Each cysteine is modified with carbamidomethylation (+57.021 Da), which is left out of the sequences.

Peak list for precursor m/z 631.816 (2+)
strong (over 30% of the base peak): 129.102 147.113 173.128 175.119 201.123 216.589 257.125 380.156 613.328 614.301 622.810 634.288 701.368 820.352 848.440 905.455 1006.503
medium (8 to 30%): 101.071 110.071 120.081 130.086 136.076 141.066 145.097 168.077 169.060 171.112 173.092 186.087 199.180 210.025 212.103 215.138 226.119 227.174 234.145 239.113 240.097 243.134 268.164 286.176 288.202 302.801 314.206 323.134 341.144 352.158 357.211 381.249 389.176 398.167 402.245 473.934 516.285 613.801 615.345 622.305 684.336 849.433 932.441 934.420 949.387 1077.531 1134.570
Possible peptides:
1. QGATGFGQNNIR, 99%
Modified residues: none; Elemental formula: C52H83N19O18; Calculated mass: 1261.6163 Da; Share of listed intensity explained: 44%; Cleavages seen: 10 of 11; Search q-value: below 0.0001; Source protein: 4-hydroxyphenylpyruvate dioxygenase-like protein (Hpdl, Q8K248); Location: 344-355; Species: Mus musculus; Residues the ladder does not order: G7-Q8
Identified fragments:
- 622.810: prec-H2O^2+
- 701.368: y6
- 175.119: y1
- 905.455: y8
- 1006.503: y9
- 257.125: b3
- 848.440: y7
- 240.097: b3-NH3
- 186.087: b2
- 120.081: Imm-F
- 288.202: y2
- 168.077: b2-H2O
- 239.113: b3-H2O
- 1077.531: y10
- 516.285: y4
- 101.071: a1
- 1134.570: y11
- 684.336: y6-NH3
- 398.167: b5-NH3
- 341.144: b4-NH3
- 173.092: AT internal
- 402.245: y3
- 145.097: AT-CO internal
- 169.060: b2-NH3

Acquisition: Species sampled: Mus musculus. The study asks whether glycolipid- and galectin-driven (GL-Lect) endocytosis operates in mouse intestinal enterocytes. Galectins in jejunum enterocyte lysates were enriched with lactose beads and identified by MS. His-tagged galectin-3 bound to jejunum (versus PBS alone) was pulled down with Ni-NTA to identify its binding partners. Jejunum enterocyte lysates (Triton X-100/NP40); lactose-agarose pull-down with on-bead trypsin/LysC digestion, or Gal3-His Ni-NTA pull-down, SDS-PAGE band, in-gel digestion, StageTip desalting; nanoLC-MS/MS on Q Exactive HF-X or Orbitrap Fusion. Experimental condition: strain: C57BL/6; material: jejunum enterocytes. The peptides come from proteins digested with trypsin. The technique used to fragment the peptides was HCD.